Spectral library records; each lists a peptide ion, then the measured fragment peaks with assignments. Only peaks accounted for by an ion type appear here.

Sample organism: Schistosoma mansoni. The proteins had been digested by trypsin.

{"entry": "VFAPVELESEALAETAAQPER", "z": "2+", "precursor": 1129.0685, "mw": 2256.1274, "ms2": {"169.10": [7, "internal AP"], "169.13": [34, "internal PV-CO"], "175.12": [26, "y1"], "197.13": [30, "internal PV"], "201.12": [8, "internal VE-CO"], "215.14": [5, "internal EL-CO"], "219.15": [18, "a2"], "227.10": [5, "internal PE"], "229.12": [11, "internal VE"], "243.13": [5, "internal EL"], "247.14": [19, "b2"], "268.16": [8, "internal APV"], "318.18": [5, "b3"], "326.17": [62, "internal PVE"], "384.19": [18, "y3-NH3"], "397.21": [12, "internal APVE"], "401.21": [54, "y3"], "439.25": [29, "internal PVEL"], "512.24": [8, "y4-NH3"], "529.27": [14, "y4"], "568.30": [21, "internal PVELE"], "600.31": [14, "y5"], "671.34": [21, "y6"], "772.39": [45, "y7"], "901.43": [46, "y8"], "972.47": [86, "y9"], "1085.55": [62, "y10"], "1156.59": [65, "y11"], "1372.67": [59, "y13"], "1373.68": [94, "y13 isotope"], "1483.71": [12, "y14-H2O"], "1501.71": [100, "y14"], "1614.80": [52, "y15"], "1725.81": [7, "y16-H2O"], "1743.83": [59, "y16"], "1842.92": [6, "y17"], "1939.94": [48, "y18"]}}
Certainty: very strong

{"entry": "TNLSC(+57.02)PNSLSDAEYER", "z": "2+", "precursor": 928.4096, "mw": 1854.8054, "ms2": {"133.04": [1, "imm. C(cam)"], "136.08": [3, "imm. Y"], "158.09": [2, "y1-NH3"], "175.12": [7, "y1"], "201.12": [2, "internal LS"], "216.10": [28, "b2"], "228.13": [1, "internal NL"], "258.09": [1, "internal C(+57.02)P"], "299.14": [1, "internal PNS"], "329.18": [9, "b3"], "398.20": [3, "b4-H2O"], "399.19": [1, "b4-NH3"], "416.21": [2, "b4"], "467.23": [3, "y3"], "596.27": [2, "y4"], "667.30": [16, "y5"], "782.34": [2, "y6"], "869.36": [10, "y7"], "982.45": [10, "y8"], "1069.48": [5, "y9"], "1183.51": [3, "y10"], "1263.55": [4, "y11-NH3"], "1280.58": [100, "y11"], "1440.61": [9, "y12"], "1527.63": [23, "y13"]}}
Certainty: very strong

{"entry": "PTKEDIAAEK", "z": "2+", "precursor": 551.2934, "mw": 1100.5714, "ms2": {"84.04": [19, "imm. E-H2O"], "84.08": [60, "imm. K-NH3"], "86.10": [46, "imm. L/I"], "102.06": [12, "imm. E"], "129.10": [100, "y1-H2O"], "130.09": [28, "y1-NH3"], "147.11": [40, "y1"], "171.11": [46, "a2"], "185.13": [4, "internal IA"], "199.11": [19, "b2"], "212.14": [6, "internal TK-H2O"], "230.15": [14, "internal TK"], "258.14": [21, "y2-H2O"], "276.16": [13, "y2"], "327.20": [6, "b3"], "347.19": [18, "y3"], "418.23": [29, "y4"], "456.25": [4, "b4"], "474.22": [4, "internal TKED"], "531.31": [25, "y5"], "571.27": [8, "b5"], "628.33": [8, "y6-H2O"], "646.34": [31, "y6"], "757.37": [16, "y7-H2O"], "775.38": [83, "y7"], "826.43": [4, "b8"], "903.48": [77, "y8"], "955.47": [6, "b9"], "986.52": [7, "y9-H2O"], "1004.52": [51, "y9"]}}
Certainty: very strong